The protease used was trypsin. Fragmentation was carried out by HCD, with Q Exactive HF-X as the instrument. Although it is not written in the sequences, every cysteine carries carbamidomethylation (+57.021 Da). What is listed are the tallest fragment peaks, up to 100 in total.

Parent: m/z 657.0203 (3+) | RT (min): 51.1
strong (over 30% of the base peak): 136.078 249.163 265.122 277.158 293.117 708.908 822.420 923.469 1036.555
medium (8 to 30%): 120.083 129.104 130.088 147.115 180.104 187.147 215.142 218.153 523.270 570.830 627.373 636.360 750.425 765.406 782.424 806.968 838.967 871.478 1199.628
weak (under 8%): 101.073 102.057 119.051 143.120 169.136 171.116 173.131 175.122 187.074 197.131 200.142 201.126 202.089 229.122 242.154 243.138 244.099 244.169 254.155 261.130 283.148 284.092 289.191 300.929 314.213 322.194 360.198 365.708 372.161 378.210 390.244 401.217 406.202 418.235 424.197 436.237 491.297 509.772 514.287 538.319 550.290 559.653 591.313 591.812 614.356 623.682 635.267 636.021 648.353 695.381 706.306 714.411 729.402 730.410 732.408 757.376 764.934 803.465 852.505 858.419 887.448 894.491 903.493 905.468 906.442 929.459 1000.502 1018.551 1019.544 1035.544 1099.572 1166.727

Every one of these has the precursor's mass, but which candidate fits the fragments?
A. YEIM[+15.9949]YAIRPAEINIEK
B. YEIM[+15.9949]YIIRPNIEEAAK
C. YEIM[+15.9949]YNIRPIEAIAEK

Candidate B. Matched fragment ions of the b and y series: 8 for A, 14 for B and 8 for C.

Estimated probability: 99%
Identified fragments: 147.115: y1, 218.153: y2, 289.191: y3, 418.235: y4, 436.237: y8 2+, 514.287: y9 2+, 570.830: y10 2+, 627.373: y11 2+, 708.908: y12 2+, 782.424: y13 2+, 838.967: y14 2+, 903.493: y15 2+, 293.117: b2, 406.202: b3, 129.104: y1-H2O, 130.088: y1-NH3, 200.142: y2-H2O, 201.126: y2-NH3, 757.376: y7-NH3, 750.425: y13-CH4SO 2+, 806.968: y14-CH4SO 2+, 894.491: y15-H2O 2+, 265.122: a2, 378.210: a3, 424.197: internal-IM[+15.9949]Y, 102.057: immonium E, 136.078: immonium Y
Another precursor seems to contribute: IYLTGEISNFR/2 at m/z 656.86, with 175.122: y1, 277.158: b2, 322.194: y2, 390.244: b3, 491.297: b4, 523.270: y4, 636.360: y5, 822.420: y7, 923.469: y8, 1036.555: y9, 1199.628: y10